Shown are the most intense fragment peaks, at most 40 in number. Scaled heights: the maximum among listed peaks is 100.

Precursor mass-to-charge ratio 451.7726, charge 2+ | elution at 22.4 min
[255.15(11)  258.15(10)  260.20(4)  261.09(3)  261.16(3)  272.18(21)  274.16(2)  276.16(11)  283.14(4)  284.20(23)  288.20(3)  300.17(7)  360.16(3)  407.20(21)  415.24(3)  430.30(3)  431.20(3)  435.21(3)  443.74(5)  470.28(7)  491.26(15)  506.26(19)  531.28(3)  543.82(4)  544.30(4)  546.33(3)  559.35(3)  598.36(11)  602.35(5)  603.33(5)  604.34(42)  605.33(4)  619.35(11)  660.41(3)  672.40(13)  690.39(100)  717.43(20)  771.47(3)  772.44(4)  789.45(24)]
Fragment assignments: y2-H2O at 258.15; ME internal at 261.09; y2 at 276.16; b3 at 284.20; VME internal at 360.16; y3 at 407.20; AIVM internal at 415.24; y4 at 506.26; y5 at 619.35; y6 at 690.39; y7 at 789.45
Suggested sequence: IVAIVMEK 0.99
PTMs: none
Formula: C41H75N9O11S
Precursor error: -0.0 ppm
Bonds covered: 6 of 7

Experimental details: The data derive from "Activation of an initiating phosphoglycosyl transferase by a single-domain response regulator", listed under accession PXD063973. Sample: Myxococcus xanthus DK 1622. Conditions of this sample: strain: DK1622 background; material: cells. Digestion of the proteins employed trypsin. Instrument and fragmentation method: Orbitrap Exploris 480, HCD.